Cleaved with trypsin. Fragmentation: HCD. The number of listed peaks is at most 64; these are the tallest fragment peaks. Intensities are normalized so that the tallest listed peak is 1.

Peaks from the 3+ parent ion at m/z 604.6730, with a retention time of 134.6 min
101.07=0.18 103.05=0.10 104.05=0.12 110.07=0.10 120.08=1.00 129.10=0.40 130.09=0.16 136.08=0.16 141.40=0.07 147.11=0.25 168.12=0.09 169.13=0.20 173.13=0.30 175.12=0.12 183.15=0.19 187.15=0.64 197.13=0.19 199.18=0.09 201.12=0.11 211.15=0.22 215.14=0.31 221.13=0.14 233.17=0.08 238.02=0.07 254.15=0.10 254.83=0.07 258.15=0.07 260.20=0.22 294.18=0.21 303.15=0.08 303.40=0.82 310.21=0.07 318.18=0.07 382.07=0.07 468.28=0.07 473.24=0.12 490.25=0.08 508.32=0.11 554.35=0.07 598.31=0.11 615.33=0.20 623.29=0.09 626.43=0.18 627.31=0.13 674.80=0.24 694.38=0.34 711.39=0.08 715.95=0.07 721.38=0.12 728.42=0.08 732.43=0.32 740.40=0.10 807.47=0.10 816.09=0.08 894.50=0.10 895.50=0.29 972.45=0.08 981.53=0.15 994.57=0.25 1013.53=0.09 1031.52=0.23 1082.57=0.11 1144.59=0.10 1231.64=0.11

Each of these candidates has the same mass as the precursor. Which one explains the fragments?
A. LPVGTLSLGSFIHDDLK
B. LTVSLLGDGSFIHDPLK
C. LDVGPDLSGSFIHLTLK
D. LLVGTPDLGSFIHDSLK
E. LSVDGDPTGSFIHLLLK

(A)
The counts of b and y ions that match are 10 for A, 4 for B, 2 for C, 3 for D and 4 for E.

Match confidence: very high, 99%
Annotation:
  110.07 imm. H
  120.08 imm. F
  129.10 y1-18
  130.09 y1-17
  147.11 y1
  183.15 a2
  211.15 b2
  254.15 int PVG
  258.15 int VGT
  260.20 y2
  310.21 b3
  468.28 b5
  490.25 y4
  627.31 y5
  740.40 y6
  1031.52 y9
  1231.64 y11